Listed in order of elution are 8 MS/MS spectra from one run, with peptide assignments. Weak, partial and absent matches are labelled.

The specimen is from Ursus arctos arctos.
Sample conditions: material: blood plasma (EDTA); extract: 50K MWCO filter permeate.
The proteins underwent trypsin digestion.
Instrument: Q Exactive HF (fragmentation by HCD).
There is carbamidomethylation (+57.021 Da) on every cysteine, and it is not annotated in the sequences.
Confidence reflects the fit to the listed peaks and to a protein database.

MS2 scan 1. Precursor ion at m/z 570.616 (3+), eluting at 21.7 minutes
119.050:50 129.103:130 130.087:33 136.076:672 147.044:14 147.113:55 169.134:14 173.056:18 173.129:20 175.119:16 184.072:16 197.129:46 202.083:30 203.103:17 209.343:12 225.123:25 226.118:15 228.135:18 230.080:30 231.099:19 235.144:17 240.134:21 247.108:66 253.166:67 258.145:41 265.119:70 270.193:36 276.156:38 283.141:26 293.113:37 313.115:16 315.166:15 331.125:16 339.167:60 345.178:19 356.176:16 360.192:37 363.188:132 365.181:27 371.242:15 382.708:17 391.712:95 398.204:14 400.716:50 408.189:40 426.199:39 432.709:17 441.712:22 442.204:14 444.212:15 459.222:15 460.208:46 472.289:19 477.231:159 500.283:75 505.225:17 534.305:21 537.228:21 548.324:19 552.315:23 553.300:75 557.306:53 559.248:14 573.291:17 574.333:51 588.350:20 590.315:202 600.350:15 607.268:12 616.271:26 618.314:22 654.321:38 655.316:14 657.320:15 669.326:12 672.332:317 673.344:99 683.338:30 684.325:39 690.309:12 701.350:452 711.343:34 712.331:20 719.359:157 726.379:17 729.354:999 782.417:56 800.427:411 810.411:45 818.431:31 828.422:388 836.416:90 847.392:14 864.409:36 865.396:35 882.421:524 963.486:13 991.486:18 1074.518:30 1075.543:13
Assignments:
y1-18 129.10
y1-17 130.09
imm. Y 136.08
y1 147.11
internal GD 173.06
internal NS-18 184.07
internal NS 202.08
internal TE-28 203.10
internal LN 228.14
internal GDG 230.08
internal TE 231.10
b2-17 253.17
y2-18 258.15
internal YT[+27.9949]-28 265.12
b2 270.19
y2 276.16
internal YT[+27.9949] 293.11
internal NSE-18 313.12
internal LNS 315.17
internal NSE 331.13
y3-18 345.18
b7-18^2+ 356.18
y3 363.19
b7^2+ 365.18
b3 371.24
y7-18^2+ 432.71
y7^2+ 441.71
internal T[+27.9949]LNS 444.21
y4-18 459.22
y4-17 460.21
a4 472.29
y4 477.23
b4 500.28
b5 557.31
y5-17 573.29
y5 590.32
b6-18 654.32
b6 672.33
y6-18 701.35
b7-18 711.34
b7-17 712.33
y6 719.36
b7 729.35
a8 800.43
b8-18 810.41
b8 828.42
y7-18 864.41
y7-17 865.40
y7 882.42
y8-18 963.49
b9 991.49
Matches:
- LRTEGDGVYT[+27.9949]LNSEK - strong

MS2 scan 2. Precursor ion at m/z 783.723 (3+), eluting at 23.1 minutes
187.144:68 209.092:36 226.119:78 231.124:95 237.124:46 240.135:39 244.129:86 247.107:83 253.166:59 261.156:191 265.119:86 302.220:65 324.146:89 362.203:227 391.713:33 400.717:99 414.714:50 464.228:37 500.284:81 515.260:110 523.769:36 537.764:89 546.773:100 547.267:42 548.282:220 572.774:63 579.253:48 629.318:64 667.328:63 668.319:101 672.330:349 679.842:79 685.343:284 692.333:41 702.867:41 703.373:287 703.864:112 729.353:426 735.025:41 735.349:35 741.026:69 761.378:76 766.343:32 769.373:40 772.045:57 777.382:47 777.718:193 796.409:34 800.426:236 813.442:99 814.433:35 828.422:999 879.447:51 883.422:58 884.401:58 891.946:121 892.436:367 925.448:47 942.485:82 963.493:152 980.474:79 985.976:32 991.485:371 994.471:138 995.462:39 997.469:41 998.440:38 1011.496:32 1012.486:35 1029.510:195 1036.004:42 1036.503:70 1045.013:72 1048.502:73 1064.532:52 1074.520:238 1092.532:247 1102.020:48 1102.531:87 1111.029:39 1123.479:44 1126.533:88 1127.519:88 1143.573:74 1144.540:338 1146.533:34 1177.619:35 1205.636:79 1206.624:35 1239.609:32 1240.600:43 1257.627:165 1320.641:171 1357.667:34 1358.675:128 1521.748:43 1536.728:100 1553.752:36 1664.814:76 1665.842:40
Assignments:
internal YT-28 237.12
y2-17 244.13
internal YT-18 247.11
b2-17 253.17
y2 261.16
internal YT 265.12
internal HW 324.15
y3 362.20
b8^2+ 414.71
b4 500.28
y8^2+ 515.26
b10-18^2+ 537.76
b10^2+ 546.77
y4 548.28
y9^2+ 572.77
y10^2+ 629.32
y5-18 667.33
y5-17 668.32
b6 672.33
y11^2+ 679.84
y5 685.34
b7 729.35
y12^2+ 761.38
prec-18^3+ 777.72
y6-17 796.41
a8 800.43
y6 813.44
b8 828.42
b16-18^2+ 892.44
y16^2+ 925.45
y7 942.49
a9 963.49
b17-17^2+ 985.98
b9 991.49
b17^2+ 994.47
y8-18 1011.50
y8-17 1012.49
y8 1029.51
b18-18^2+ 1036.00
b18-17^2+ 1036.50
b18^2+ 1045.01
a10 1064.53
b10-18 1074.52
b10 1092.53
b19^2+ 1102.02
b19^2+ isotope 1102.53
y9-18 1126.53
y9-17 1127.52
y9 1144.54
a11 1177.62
b11 1205.64
y10-18 1239.61
y10-17 1240.60
y10 1257.63
b12 1320.64
y11 1358.68
y12 1521.75
b14 1536.73
b15 1664.81
Matches:
- LRTEGDGVYTLN[+0.9840]SEKHWTNK - very strong

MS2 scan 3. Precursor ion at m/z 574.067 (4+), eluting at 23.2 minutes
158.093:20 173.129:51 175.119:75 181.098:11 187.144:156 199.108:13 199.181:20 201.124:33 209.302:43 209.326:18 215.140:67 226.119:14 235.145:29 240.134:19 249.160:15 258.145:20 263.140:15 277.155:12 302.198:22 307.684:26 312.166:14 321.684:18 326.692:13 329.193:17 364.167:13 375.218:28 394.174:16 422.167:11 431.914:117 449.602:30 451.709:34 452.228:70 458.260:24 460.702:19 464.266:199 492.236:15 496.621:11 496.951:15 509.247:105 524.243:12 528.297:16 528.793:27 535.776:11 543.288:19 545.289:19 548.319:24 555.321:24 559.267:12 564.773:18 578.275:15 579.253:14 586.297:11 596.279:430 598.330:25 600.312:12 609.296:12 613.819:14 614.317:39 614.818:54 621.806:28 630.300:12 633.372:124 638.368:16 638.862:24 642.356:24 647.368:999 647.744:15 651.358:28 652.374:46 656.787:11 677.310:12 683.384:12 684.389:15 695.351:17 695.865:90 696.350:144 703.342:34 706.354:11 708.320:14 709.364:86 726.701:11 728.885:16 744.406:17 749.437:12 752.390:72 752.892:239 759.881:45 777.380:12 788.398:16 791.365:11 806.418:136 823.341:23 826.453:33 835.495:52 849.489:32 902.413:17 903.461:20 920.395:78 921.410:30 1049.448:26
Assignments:
y1-17 158.09
internal IS-28 173.13
y1 175.12
internal PT-18 181.10
internal TL-28 187.14
internal PT 199.11
internal IS 201.12
internal TL 215.14
internal ISG-18 240.13
internal ISG 258.15
b4-18^2+ 263.14
b5^2+ 321.68
b11^3+ 431.91
y4 452.23
b12^3+ 464.27
b13^3+ 496.62
y5 509.25
b4 543.29
b9^2+ 555.32
y6-18 578.28
y6-17 579.25
y6 596.28
b11-18^2+ 638.37
b11-17^2+ 638.86
b5 642.36
b11^2+ 647.37
internal PTLRP[+15.9949]A 652.37
y7 709.36
y8-18 788.40
y8 806.42
y16^2+ 826.45
b15^2+ 849.49
y9 903.46
Matches:
- KREEVPTLRP[+15.9949]APPPISGGGYR - weak
- KREEVP[+15.9949]TLRPAPPPISGGGYR - very weak
Too few site-determining ions to place the modification firmly.

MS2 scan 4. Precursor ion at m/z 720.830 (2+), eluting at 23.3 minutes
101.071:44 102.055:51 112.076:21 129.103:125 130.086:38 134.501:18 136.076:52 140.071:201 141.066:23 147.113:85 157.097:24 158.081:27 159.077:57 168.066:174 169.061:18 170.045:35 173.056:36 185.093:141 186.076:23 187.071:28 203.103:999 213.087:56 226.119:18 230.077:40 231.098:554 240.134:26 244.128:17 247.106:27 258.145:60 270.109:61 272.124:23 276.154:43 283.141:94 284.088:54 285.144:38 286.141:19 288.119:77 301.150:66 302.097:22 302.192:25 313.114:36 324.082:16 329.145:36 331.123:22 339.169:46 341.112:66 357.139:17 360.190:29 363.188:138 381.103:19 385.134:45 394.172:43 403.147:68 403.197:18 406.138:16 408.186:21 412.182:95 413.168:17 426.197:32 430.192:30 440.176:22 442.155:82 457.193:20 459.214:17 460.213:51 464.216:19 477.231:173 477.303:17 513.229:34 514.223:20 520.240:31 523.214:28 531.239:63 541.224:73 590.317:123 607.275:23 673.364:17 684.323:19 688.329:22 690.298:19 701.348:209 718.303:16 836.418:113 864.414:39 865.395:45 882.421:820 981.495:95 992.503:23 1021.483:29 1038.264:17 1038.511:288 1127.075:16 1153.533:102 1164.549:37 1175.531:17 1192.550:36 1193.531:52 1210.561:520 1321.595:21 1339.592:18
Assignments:
imm. E 102.06
y1-18 129.10
y1-17 130.09
imm. Y 136.08
y1 147.11
internal GV 157.10
internal EG-28 159.08
internal EG-18 169.06
internal GD 173.06
internal EG 187.07
a2 203.10
b2-18 213.09
internal GDG 230.08
b2 231.10
y2-18 258.15
b3-18 270.11
internal DGV 272.12
y2 276.15
internal EGD-18 284.09
b3 288.12
internal EGD 302.10
internal NSE-18 313.11
internal GDGV 329.15
internal NSE 331.12
y3 363.19
b4-18 385.13
b4 403.15
b5-18 442.16
y4 477.23
internal YT[+27.9949]LN 520.24
b6-18 541.22
y5 590.32
y6-18 701.35
y7-18 864.41
y7-17 865.40
y7 882.42
y8 981.50
y9-17 1021.48
y9 1038.51
y10 1153.53
y11-18 1192.55
y11-17 1193.53
y11 1210.56
y12-18 1321.60
y12 1339.59
Matches:
- TEGDGVYT[+27.9949]LNSEK - strong

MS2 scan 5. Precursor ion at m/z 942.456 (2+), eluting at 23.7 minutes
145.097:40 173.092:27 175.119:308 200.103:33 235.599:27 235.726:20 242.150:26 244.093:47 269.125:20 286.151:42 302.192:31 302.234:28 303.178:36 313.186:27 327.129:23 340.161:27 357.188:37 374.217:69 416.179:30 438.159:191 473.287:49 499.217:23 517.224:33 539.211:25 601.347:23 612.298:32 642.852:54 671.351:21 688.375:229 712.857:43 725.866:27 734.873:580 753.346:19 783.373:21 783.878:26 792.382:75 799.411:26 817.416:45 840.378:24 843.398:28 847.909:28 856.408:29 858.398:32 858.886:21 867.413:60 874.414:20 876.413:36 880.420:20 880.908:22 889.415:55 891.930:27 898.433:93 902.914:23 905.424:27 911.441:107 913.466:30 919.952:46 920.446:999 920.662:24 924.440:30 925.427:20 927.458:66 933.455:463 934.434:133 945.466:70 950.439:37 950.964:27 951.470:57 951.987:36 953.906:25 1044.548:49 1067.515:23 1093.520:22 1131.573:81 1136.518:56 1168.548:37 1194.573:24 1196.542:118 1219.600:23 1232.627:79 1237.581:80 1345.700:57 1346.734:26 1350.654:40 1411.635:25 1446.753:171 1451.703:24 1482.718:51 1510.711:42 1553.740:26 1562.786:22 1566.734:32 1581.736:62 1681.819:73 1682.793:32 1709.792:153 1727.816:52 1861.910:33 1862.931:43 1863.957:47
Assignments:
a2 145.10
b2 173.09
y1 175.12
internal AQ 200.10
y2-17 286.15
y2 303.18
y3-17 357.19
y3 374.22
b4 438.16
y4 473.29
b5 539.21
y5 601.35
y6-17 671.35
y6 688.38
b7 753.35
y14-18^2+ 783.37
y14-17^2+ 783.88
y14^2+ 792.38
y7-18 799.41
y7 817.42
b8 840.38
y15-17^2+ 847.91
y15^2+ 856.41
y16^2+ 891.93
y8-18 927.46
prec-18^2+ 933.46
y8 945.47
y9 1044.55
b10 1067.52
y10 1131.57
a11 1168.55
b11 1196.54
y11 1232.63
y12 1345.70
b13 1411.64
y13 1446.75
b14 1510.71
a15 1553.74
y14-17 1566.73
b15 1581.74
b16 1709.79
Matches:
- TAQDTLTSVQESQVAQR with a sodium ion in place of a proton (+21.982 Da); the site is not settled - strong

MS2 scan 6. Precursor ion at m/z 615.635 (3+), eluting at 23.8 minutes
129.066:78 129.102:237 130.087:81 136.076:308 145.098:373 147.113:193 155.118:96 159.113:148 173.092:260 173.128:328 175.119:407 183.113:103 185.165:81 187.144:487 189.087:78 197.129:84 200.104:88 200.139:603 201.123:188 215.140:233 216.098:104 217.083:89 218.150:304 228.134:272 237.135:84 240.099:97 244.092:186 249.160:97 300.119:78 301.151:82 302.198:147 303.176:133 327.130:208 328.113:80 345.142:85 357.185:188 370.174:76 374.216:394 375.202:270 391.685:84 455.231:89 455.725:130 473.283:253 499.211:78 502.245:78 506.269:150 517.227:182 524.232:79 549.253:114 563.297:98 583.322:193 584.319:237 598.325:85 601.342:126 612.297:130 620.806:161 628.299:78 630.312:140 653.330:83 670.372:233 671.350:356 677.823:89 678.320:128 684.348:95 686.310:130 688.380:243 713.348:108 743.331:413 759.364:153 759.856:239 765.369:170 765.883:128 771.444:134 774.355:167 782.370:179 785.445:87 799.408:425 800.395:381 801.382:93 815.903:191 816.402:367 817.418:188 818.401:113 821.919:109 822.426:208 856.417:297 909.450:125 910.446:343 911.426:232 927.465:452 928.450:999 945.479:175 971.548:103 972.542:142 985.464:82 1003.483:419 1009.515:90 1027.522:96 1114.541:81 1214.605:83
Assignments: nothing assigned
Matches: no peptide assigned

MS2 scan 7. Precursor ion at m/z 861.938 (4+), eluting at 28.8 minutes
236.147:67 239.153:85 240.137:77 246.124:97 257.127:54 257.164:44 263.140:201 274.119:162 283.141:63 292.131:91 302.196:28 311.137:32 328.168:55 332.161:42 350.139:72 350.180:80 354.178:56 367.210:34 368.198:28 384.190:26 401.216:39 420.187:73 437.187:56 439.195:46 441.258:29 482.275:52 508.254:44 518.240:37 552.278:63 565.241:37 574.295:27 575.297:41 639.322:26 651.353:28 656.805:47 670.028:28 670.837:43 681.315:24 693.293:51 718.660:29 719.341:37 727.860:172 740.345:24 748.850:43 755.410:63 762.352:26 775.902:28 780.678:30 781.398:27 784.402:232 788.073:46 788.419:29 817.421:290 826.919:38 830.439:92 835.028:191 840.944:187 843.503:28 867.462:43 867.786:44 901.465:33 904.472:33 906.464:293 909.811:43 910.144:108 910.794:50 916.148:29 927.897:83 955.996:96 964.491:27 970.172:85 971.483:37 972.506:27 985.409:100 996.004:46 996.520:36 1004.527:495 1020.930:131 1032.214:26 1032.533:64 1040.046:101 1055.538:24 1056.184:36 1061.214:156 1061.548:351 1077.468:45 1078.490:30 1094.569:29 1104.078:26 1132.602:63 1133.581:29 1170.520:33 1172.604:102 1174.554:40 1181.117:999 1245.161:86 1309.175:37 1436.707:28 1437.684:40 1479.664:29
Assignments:
internal SW-28 246.12
internal QQ 257.13
internal QK 257.16
b2 263.14
internal SW 274.12
internal PGQ 283.14
internal YQ 292.13
internal PVM 328.17
b3-18 332.16
internal PGQA 354.18
y3-17 384.19
y3 401.22
internal YQQ 420.19
internal PVMI 441.26
internal QQKP 482.28
b4-18 518.24
internal SWYQ 565.24
y18^3+ 670.03
y12^2+ 670.84
b5-18 681.32
y13-17^2+ 719.34
y13^2+ 727.86
y7 755.41
y14-17^2+ 775.90
y14^2+ 784.40
y23^3+ 830.44
y15^2+ 840.94
y16^2+ 906.46
y17^2+ 956.00
y26^3+ 970.17
y18-17^2+ 996.00
y18^2+ 1004.53
y19^2+ 1040.05
y28^3+ 1061.21
y28^3+ isotope 1061.55
y20^2+ 1104.08
y21^2+ 1132.60
y22-17^2+ 1172.60
y22^2+ 1181.12
y23^2+ 1245.16
y24^2+ 1309.18
b12 1436.71
y13-17 1437.68
Matches:
- YVSWYQQKPGQAPVMIINSNNNRPSGIPER as its M+1 isotope - moderate
- YVSWYQ[+0.9840]QKPGQAPVMIINSNNNRPSGIPER - very weak
A deamidated peptide is hard to tell from a heavier isotope of the unmodified one.

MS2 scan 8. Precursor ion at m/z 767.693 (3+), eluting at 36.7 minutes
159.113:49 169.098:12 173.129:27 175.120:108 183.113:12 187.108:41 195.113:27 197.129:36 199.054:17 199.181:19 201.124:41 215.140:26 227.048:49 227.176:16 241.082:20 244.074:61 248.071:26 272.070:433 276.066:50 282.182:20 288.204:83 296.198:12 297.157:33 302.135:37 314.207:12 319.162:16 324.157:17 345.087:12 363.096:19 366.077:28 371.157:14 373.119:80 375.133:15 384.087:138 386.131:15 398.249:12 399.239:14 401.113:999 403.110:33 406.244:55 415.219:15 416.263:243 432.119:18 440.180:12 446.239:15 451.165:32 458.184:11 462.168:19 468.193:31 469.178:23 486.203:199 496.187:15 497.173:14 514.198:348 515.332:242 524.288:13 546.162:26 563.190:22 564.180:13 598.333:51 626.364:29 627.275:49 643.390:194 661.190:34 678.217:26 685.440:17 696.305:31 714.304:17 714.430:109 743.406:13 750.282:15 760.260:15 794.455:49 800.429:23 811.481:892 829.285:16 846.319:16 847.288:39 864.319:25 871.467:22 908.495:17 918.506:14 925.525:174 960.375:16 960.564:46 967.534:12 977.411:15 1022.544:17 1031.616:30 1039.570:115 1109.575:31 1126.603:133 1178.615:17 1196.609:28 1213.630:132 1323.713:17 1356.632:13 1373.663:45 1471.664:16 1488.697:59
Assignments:
internal SV-28 159.11
internal PA 169.10
internal LS-28 173.13
y1 175.12
internal LS-18 183.11
internal SV 187.11
internal IL-28 199.18
internal LS 201.12
internal IL 227.18
internal Q[-17.0265]E 241.08
a2 244.07
internal CS 248.07
b2 272.07
internal DC 276.07
y2 288.20
internal ILS-18 296.20
internal PAQ 297.16
internal SVD 302.14
internal ILS 314.21
internal DCS-18 345.09
internal DCS 363.10
a3 373.12
internal VDC 375.13
b3-17 384.09
y3-18 398.25
y3-17 399.24
b3 401.11
y7^2+ 406.24
internal LSVD 415.22
y3 416.26
internal SVDC 462.17
a4 486.20
b4-18 496.19
b4-17 497.17
b4 514.20
y4 515.33
internal PAQVQ 524.29
y5-17 626.36
y5 643.39
b6-18 696.31
y6 714.43
y7-17 794.46
y7 811.48
y8-17 908.50
y8 925.53
y9-17 1022.54
y9 1039.57
y10-17 1109.58
y10 1126.60
y11-17 1196.61
y11 1213.63
y12-17 1356.63
y12 1373.66
y13-17 1471.66
y13 1488.70
Matches:
- CQ[-17.0265]EILSVDCSSNNPAQVQLR - moderate